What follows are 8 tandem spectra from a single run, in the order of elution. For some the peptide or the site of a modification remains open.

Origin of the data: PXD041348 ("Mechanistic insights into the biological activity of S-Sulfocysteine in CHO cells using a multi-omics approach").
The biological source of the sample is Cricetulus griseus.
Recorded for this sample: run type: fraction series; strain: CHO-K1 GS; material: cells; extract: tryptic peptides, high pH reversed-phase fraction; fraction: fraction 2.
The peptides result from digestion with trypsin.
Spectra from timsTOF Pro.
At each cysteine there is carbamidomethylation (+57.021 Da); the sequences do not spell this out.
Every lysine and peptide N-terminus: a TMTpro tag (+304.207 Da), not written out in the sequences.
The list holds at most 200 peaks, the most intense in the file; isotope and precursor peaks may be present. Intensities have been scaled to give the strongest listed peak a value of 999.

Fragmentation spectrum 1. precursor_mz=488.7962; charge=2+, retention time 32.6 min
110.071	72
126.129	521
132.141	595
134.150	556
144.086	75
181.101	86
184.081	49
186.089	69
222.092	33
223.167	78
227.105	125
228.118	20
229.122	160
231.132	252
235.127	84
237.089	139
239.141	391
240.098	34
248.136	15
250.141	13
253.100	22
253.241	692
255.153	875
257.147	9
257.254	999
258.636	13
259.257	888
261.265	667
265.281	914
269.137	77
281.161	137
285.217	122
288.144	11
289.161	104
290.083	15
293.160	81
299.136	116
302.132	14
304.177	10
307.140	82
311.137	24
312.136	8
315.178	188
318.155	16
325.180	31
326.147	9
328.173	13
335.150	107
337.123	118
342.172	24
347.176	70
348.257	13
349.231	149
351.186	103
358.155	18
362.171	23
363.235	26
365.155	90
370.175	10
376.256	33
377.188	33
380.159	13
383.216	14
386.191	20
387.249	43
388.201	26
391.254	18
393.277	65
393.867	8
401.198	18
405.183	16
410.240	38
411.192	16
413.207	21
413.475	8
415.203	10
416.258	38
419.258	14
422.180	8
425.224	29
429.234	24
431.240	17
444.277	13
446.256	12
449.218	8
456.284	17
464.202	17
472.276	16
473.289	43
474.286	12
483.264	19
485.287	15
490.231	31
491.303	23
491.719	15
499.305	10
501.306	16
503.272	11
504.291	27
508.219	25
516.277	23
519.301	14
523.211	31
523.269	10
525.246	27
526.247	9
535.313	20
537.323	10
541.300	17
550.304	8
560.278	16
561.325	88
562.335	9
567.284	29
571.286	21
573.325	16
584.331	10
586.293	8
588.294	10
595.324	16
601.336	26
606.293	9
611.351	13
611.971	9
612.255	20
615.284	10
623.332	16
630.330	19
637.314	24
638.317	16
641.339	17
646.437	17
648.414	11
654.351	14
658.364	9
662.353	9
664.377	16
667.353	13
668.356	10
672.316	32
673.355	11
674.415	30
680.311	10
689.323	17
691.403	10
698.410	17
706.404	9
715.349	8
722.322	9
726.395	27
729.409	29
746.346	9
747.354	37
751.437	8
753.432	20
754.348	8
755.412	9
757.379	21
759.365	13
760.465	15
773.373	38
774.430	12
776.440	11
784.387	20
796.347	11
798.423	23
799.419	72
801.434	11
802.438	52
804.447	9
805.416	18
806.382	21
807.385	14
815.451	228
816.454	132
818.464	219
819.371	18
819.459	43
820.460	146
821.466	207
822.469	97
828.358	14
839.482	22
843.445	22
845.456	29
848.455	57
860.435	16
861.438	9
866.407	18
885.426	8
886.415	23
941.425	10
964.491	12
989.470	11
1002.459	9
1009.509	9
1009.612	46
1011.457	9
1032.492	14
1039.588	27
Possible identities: not identified

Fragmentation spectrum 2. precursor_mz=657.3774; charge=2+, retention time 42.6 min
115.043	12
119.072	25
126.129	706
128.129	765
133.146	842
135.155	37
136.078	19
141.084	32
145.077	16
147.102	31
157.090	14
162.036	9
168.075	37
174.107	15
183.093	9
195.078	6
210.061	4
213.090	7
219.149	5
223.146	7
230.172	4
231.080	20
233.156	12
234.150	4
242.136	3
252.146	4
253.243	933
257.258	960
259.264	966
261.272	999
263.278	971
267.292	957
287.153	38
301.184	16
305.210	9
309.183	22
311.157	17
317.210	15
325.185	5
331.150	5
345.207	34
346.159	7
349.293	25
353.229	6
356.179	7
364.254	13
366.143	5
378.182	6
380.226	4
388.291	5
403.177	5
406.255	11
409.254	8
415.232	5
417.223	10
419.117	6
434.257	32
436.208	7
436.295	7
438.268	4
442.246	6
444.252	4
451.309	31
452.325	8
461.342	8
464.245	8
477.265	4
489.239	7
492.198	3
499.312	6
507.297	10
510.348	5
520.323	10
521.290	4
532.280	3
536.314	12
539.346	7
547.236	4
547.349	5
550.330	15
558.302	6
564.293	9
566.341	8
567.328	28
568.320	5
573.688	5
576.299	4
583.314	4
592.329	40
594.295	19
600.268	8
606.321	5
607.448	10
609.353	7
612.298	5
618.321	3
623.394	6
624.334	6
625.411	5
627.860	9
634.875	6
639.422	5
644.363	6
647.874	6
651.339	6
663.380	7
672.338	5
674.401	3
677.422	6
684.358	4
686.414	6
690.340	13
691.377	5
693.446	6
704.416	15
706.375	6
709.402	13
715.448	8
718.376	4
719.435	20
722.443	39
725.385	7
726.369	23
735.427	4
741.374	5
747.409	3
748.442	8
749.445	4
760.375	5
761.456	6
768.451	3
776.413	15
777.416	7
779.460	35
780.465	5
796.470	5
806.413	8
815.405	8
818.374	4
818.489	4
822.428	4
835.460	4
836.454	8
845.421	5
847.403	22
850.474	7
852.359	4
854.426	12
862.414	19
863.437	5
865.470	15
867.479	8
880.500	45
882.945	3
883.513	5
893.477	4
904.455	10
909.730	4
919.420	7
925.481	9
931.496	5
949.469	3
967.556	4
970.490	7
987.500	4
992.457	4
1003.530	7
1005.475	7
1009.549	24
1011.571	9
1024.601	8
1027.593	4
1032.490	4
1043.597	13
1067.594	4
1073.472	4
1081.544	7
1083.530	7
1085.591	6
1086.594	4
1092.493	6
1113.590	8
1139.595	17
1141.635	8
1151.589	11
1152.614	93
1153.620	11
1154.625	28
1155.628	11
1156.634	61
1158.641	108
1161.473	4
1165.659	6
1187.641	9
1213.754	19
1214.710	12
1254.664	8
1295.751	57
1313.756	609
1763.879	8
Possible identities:
1. ETGPSSK 0.55
Identified fragments:
133.146 reporter
128.129 reporter
126.129 reporter
1313.756 parent
880.500 y6
592.329 b3
722.443 y4
135.155 reporter
779.460 y5
434.257 b1
776.413 b5
777.416 b5 isotope
761.456 y5-H2O
845.421 b6-H2O
863.437 b6
780.465 y5 isotope

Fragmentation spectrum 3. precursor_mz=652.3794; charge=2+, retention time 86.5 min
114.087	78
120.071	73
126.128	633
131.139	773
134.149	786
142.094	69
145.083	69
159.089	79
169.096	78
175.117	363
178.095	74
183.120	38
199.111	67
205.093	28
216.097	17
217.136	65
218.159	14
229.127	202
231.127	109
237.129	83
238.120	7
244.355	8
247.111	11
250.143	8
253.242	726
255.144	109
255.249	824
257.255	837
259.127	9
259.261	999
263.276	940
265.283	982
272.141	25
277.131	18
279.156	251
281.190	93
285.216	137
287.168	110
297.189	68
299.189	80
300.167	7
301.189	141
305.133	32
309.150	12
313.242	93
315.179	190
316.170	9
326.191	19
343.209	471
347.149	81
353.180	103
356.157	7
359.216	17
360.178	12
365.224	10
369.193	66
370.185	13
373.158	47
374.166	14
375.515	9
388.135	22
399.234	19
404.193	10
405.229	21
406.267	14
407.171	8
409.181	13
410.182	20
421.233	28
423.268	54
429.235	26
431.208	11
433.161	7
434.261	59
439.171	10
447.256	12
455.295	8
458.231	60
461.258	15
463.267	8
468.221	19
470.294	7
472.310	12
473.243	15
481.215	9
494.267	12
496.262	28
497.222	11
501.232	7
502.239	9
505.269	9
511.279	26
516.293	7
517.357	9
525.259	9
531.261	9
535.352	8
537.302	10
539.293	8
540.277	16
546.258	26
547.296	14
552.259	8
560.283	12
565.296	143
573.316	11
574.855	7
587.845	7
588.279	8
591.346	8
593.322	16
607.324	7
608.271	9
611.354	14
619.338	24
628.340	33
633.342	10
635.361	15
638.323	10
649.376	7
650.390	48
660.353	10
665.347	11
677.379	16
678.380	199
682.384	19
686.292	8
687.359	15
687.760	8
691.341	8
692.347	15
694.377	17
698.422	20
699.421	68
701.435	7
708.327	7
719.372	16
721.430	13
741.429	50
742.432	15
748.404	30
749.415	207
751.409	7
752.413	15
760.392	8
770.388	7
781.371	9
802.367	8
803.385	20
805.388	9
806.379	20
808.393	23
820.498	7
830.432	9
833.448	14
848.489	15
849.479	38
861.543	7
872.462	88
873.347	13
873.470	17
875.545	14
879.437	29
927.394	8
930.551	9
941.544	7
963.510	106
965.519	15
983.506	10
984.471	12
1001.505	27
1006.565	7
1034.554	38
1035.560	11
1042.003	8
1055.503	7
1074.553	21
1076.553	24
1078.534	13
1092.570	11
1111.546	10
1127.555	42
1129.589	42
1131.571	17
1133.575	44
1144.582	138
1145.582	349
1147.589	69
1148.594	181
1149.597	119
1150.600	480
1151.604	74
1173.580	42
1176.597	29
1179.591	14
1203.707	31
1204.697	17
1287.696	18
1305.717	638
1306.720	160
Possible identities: unassigned
Part of the spectrum fits: EMLAVDAPR, charge 2, m/z 653.36; its peaks: y1 175.117, y3 343.209, b2 565.296, y6 628.340, b3 678.380, y7 741.429, b4 749.415, b5 848.489, y8 872.462, b6 963.510, b7 1034.554

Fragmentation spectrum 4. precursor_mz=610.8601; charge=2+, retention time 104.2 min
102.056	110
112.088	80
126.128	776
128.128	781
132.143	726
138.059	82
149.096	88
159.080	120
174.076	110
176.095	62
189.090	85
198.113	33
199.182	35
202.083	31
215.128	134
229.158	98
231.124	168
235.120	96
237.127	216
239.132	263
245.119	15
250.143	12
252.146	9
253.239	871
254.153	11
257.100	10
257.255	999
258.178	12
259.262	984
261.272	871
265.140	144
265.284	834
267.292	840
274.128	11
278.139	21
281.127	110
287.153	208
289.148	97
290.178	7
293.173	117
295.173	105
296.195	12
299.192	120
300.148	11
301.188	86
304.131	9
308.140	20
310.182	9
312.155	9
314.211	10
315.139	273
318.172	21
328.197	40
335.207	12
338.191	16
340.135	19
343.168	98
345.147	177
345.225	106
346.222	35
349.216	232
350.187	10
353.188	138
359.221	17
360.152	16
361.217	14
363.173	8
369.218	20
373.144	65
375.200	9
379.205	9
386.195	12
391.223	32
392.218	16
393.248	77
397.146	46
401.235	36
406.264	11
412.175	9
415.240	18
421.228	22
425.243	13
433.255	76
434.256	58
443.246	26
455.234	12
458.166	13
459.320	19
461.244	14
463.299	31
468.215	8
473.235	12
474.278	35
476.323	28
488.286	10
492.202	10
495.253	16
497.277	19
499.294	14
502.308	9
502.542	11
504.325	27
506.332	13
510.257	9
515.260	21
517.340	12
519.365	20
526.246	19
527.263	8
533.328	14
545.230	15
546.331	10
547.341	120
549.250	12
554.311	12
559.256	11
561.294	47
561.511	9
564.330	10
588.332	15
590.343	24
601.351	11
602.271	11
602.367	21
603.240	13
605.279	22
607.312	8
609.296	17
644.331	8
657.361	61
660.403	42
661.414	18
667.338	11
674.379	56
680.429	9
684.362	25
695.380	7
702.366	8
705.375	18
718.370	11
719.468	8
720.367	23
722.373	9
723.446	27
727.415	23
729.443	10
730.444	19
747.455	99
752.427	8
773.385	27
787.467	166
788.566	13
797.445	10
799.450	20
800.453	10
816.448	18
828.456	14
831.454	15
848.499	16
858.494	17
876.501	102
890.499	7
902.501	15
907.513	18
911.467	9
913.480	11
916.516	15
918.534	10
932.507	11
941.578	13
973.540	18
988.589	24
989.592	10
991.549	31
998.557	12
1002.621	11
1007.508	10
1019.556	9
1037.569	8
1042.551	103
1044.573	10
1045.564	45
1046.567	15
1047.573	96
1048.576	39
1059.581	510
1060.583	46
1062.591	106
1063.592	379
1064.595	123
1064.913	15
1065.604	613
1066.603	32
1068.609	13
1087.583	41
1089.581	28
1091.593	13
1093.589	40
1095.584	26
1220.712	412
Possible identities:
1. EILSELGR 0.65
Identified fragments:
128.128 reporter
126.128 reporter
132.143 reporter
1220.712 parent
787.467 y7
547.341 b2
102.056 imm(E)
345.225 y3
876.501 b5
747.455 b4
112.088 imm(R-NH3)
657.361 y6-NH3
674.379 y6
561.294 y5
328.197 y3-NH3
858.494 b5-H2O
848.499 a5
406.264 a1
729.443 b4-H2O

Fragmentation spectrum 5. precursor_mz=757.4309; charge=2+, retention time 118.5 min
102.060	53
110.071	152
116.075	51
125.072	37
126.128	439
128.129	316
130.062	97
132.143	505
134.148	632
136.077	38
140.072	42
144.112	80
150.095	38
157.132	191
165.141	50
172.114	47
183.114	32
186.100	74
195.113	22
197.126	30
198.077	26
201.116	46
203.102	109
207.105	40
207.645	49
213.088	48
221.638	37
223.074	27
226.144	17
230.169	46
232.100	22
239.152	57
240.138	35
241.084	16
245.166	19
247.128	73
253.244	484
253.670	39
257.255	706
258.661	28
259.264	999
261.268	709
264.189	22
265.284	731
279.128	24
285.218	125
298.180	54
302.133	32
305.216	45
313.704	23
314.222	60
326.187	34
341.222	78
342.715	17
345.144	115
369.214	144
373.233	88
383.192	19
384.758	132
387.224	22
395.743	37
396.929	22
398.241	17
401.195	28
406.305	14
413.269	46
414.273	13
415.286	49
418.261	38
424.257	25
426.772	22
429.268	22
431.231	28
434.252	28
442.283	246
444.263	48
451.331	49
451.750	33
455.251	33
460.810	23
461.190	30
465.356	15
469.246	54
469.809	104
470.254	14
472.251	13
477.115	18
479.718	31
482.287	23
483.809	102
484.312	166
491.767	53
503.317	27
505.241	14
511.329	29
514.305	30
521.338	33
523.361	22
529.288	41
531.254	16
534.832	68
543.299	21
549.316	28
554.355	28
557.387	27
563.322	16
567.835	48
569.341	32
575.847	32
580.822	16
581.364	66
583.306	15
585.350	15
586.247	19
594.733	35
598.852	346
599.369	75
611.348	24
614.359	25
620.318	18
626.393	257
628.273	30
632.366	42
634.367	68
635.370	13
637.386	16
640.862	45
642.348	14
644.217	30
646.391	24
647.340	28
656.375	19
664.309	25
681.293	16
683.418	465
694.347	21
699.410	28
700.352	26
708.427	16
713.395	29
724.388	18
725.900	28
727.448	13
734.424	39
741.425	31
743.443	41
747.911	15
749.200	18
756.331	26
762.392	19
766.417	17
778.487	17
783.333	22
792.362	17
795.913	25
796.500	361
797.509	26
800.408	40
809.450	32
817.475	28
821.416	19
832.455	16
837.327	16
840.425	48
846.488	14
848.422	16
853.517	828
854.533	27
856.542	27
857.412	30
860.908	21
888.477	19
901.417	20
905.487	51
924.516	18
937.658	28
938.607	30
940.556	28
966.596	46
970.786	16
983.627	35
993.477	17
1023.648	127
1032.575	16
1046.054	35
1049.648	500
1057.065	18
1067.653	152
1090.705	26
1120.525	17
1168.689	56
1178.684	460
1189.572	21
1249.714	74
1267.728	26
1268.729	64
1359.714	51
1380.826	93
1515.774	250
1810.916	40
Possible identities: unidentified

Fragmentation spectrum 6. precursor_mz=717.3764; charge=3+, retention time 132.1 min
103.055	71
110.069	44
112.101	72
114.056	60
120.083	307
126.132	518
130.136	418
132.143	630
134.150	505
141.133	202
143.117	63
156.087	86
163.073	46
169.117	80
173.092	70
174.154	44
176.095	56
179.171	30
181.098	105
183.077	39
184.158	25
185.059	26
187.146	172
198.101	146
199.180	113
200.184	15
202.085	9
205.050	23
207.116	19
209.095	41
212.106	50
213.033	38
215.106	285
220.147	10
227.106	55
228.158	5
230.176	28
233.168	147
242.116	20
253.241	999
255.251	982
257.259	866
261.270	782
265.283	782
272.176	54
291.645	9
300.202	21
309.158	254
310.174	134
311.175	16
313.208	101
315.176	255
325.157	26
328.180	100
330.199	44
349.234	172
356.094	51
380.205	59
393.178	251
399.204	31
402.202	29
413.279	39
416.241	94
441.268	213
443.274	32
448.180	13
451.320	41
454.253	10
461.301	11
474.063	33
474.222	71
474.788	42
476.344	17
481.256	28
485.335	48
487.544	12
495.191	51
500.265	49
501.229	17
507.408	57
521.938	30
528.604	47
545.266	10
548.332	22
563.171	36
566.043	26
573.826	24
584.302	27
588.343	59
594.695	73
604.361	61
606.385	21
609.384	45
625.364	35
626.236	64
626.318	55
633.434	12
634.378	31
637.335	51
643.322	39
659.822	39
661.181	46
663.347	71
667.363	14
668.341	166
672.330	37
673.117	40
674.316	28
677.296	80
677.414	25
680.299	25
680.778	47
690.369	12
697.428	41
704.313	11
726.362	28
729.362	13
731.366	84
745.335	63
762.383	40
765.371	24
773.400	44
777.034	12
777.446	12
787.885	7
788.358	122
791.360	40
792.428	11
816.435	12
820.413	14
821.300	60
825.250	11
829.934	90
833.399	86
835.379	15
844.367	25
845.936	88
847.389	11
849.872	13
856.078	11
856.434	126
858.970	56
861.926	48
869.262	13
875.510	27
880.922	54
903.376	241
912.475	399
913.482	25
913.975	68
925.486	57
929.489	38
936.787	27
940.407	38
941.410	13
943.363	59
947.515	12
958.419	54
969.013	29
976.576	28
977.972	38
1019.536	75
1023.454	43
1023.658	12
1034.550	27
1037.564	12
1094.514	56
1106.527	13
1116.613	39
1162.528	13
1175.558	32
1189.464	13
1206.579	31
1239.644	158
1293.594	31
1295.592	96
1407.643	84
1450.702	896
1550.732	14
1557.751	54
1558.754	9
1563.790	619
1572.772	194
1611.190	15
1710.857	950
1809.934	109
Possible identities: none found

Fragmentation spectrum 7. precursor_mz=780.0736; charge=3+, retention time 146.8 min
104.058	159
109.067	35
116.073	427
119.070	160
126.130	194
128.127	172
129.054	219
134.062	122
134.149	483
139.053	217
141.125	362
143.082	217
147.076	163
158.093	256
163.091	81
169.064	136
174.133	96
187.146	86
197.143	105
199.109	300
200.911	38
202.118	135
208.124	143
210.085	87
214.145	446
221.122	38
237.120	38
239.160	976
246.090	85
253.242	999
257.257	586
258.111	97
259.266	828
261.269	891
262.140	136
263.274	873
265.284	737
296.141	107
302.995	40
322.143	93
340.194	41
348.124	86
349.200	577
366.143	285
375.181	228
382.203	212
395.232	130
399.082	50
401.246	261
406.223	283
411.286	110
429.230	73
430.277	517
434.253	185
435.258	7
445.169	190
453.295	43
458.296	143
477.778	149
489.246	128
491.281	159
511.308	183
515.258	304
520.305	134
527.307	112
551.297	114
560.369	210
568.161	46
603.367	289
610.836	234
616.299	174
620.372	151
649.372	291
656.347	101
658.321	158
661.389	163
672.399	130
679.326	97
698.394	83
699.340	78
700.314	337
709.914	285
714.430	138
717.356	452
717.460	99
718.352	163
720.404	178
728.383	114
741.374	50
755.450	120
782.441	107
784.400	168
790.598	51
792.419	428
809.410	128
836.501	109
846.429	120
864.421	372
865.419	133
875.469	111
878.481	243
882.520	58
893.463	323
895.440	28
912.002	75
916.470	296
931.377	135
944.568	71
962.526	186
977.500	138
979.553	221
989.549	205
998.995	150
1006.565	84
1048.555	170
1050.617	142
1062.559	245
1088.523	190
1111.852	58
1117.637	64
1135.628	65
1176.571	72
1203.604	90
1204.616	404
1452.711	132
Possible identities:
1. EMNLTLEPEIFPAATDSR 0.85
Identified fragments:
134.149 reporter
717.356 y7
792.419 b4
864.421 y8
700.314 y7-NH3
893.463 b5
158.093 y1-NH3
989.549 b6-NH3
126.130 reporter
1088.523 y10-H2O
434.253 b1
128.127 reporter
658.321 y12-NH3 2+
977.500 y9
865.419 y8 isotope
489.246 y9 2+
875.469 b5-H2O
679.326 b3
1203.604 y11
1006.565 b6
699.340 y7-H2O
435.258 b1 isotope

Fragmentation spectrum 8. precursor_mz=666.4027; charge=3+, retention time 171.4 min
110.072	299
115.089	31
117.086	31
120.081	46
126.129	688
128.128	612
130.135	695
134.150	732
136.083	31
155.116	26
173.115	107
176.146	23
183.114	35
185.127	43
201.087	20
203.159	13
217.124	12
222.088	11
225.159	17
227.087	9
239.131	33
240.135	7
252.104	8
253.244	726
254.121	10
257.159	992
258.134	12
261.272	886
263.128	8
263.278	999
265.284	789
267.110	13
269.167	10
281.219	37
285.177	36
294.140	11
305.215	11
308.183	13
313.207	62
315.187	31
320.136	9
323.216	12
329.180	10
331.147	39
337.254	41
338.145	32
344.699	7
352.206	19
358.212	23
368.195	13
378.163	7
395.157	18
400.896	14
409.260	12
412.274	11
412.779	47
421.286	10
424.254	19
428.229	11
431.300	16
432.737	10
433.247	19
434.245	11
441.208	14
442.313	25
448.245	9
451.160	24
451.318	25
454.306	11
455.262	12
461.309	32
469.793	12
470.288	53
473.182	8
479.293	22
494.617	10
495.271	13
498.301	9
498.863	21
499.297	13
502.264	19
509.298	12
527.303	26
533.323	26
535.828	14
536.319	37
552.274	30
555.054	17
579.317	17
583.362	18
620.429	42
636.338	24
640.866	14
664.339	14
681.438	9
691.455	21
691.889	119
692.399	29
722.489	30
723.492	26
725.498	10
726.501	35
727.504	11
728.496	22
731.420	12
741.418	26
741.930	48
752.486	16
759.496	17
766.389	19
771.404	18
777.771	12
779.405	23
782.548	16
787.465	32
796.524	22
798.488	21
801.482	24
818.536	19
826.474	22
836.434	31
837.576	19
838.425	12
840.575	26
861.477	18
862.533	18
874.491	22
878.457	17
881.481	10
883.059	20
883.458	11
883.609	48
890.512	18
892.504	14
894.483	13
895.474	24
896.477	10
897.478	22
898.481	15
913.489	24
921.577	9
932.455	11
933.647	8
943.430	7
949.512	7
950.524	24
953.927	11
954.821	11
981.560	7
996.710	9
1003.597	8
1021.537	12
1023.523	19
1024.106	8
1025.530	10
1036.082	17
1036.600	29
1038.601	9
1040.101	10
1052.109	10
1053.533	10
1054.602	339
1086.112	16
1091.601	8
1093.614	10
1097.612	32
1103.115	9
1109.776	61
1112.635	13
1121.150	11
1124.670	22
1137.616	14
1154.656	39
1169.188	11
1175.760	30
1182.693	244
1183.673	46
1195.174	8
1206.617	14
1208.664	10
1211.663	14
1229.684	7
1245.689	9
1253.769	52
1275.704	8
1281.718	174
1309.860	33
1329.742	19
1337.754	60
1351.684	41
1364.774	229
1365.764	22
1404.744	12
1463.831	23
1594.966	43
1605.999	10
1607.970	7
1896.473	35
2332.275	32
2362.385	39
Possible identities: unassigned